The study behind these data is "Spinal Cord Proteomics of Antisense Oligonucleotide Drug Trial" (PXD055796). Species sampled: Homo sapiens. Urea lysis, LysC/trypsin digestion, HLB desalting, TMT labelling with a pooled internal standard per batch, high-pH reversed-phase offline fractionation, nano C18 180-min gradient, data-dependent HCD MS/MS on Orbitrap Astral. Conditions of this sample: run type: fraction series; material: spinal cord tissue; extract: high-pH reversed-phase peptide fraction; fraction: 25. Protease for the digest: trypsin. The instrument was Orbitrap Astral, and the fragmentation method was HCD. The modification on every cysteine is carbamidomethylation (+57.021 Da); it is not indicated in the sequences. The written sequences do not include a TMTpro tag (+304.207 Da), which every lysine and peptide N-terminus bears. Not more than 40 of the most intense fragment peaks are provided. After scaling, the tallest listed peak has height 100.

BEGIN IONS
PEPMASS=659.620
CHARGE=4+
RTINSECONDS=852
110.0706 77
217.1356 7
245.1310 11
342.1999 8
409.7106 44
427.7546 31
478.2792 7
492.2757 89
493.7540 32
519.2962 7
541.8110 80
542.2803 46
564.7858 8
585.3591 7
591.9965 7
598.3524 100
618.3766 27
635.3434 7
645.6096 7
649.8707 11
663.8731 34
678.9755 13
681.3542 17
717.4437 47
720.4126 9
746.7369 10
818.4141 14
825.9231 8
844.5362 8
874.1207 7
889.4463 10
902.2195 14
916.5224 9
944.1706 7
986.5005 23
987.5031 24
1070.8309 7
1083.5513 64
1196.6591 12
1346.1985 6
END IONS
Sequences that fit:
1. LEAVHEVLMLLPPAHYETLR (0.99)
Modifications: only the fixed ones | Formula: C115[13C]7H196N28[15N]2O32S | Theoretical neutral mass: 2634.4528 Da | Source protein: Beta-chimaerin (CHN2, P52757) | Location: 385-404 | Taxon: Homo sapiens | Measured neutral mass: 2634.451 Da | Order not fixed by the main ion series: L1-A3, Y16-R20
Identified fragments:
681.3542	y5
818.4141	y6
409.7106	y6 2+
889.4463	y7
986.5005	y8
493.7540	y8 2+
1083.5513	y9
542.2803	y9 2+
618.3766	b3
717.4437	b4
427.7546	b5 2+
492.2757	b6 2+
541.8110	b7 2+
598.3524	b8 2+
663.8731	b9 2+
720.4126	b10 2+
217.1356	int(LM-CO)
245.1310	int(LM)
342.1999	int(EVL)
110.0706	immonium H
987.5031	y8 isotope